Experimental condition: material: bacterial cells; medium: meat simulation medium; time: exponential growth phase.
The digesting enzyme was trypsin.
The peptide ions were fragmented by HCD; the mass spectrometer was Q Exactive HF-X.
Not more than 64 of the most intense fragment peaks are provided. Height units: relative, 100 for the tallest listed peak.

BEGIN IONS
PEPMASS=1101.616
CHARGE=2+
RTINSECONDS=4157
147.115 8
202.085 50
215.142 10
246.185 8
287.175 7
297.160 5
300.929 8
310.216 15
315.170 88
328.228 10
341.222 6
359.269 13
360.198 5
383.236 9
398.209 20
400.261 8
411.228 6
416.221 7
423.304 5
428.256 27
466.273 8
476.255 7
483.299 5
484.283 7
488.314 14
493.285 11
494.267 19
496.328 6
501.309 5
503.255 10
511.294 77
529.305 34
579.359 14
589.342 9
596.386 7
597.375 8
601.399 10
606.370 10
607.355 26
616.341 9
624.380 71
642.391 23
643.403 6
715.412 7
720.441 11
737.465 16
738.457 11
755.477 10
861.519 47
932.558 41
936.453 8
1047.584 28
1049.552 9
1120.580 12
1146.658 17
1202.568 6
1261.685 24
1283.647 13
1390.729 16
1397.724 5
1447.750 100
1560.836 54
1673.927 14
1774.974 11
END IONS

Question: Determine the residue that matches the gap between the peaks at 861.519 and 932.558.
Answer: The gap amounts to 71.039; the matching residue is alanine (A) at residue mass 71.037.

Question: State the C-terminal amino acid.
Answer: Lysine, i.e. K.

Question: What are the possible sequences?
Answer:
#1 SNLLTILGEDVDAPYLELVK | 0.99

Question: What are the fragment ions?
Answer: 147.12 y1, 202.09 b2, 215.14 internal-LT, 246.19 y2, 287.18 a3, 297.16 b3-H2O, 310.22 internal-LLT-H2O, 315.17 b3, 328.23 internal-LLT, 341.22 internal-NLL, 359.27 y3, 400.26 a4, 411.23 b4-NH3, 428.26 b4, 488.31 y4, 501.31 a5, 503.26 internal-PYLE, 511.29 b5-H2O, 529.31 b5, 601.40 y5, 616.34 internal-PYLEL, 624.38 b6-H2O, 642.39 b6, 715.41 internal-PYLELV, 737.47 b7-H2O, 755.48 b7, 861.52 y7, 932.56 y8, 1047.58 y9, 1146.66 y10, 1261.69 y11, 1390.73 y12, 1447.75 y13, 1560.84 y14, 1673.93 y15, 1774.97 y16

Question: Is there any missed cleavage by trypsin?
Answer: Missed cleavages: none.

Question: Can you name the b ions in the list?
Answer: b2, b3, b4, b5, b6 and b7.